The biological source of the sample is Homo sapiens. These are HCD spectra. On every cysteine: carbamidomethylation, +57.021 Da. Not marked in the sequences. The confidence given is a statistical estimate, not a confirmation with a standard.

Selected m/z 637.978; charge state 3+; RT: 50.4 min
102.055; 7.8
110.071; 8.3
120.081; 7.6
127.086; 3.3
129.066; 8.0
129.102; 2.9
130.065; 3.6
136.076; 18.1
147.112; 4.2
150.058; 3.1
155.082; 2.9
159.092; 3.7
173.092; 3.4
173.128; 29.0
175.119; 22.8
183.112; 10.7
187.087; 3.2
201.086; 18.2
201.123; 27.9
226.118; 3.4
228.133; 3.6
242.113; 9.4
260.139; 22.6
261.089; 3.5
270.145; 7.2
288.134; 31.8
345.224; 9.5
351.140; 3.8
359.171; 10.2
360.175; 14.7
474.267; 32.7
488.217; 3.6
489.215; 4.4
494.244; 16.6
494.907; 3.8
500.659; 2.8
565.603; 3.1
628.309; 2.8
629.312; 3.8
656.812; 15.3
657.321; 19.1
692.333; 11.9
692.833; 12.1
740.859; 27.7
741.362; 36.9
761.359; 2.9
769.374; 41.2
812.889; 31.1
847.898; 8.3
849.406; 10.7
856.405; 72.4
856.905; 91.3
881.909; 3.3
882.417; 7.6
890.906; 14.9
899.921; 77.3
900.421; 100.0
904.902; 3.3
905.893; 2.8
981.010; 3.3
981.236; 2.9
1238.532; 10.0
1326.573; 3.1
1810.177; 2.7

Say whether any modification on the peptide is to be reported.
No modifications to list.

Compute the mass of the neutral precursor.
Multiplying (m/z − 1.00728) by 3 gives a neutral mass of 1910.912 Da.

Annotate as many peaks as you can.
y1: 175.119
y3: 345.224
y4: 474.267
y7: 849.406
y10^2: 628.309
y11^2: 656.812
y12^2: 692.333
y13^2: 740.859
y14^2: 769.374
y15^2: 812.889
y16^2: 856.405
y17^2: 899.921
b2: 201.123
b8: 657.321
y16-NH3^2: 847.898
y17-H2O^2: 890.906
b2-H2O: 183.112
b3-H2O: 270.145
a2: 173.128
GP-CO internal: 127.086
AG internal: 129.066
GP internal: 155.082
GPA internal: 226.118
SGP internal: 242.113
imm(E): 102.055
imm(Y): 136.076
y12^2 M+1: 692.833
y13^2 M+1: 741.362
y16^2 M+1: 856.905
y17^2 M+1: 900.421

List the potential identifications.
ISSSGPAGSYRPYDEGLR 99%

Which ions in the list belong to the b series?
b2 and b8.